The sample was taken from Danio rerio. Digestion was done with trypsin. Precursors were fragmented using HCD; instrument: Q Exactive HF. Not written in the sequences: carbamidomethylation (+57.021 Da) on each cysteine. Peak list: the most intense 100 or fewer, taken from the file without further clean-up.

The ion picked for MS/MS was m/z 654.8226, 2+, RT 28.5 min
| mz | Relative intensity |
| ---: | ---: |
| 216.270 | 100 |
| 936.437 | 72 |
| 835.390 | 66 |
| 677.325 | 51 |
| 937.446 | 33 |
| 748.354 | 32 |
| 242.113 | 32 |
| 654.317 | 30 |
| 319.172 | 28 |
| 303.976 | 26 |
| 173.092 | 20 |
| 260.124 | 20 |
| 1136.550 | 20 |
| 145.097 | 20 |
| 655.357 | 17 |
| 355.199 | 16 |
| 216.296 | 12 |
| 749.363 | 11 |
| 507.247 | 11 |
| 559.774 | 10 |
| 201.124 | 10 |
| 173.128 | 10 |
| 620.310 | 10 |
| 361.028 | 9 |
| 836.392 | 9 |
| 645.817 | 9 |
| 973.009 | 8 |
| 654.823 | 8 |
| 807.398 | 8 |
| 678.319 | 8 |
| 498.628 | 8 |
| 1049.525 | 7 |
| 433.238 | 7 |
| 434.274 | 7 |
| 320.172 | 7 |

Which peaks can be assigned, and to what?
319.172 (y3 +GSR) | 677.325 (y7) | 748.354 (y8 +A) | 835.390 (y9 +S) | 936.437 (y10 +T) | 1049.525 (y11 +L) | 1136.550 (y12 +S) | 173.092 (b2 +TA) | 260.124 (b3 +S) | 559.774 (y12-H2O^2+) | 242.113 (b3-H2O) | 355.199 (b4-H2O) | 145.097 (a2) | 645.817 (prec-H2O^2+) | 654.823 (prec^2+) | 173.128 (SL-CO internal) | 201.124 (SL internal) | 749.363 (y8 M+1) | 836.392 (y9 M+1) | 937.446 (y10 M+1)

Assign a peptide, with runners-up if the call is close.
TASLTSAGSVDGSR
Chance of being right: 0.99

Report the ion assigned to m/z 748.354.
The peak at m/z 748.354 comes from y8, that is, the last 8 residues (AGSVDGSR), charge 1+.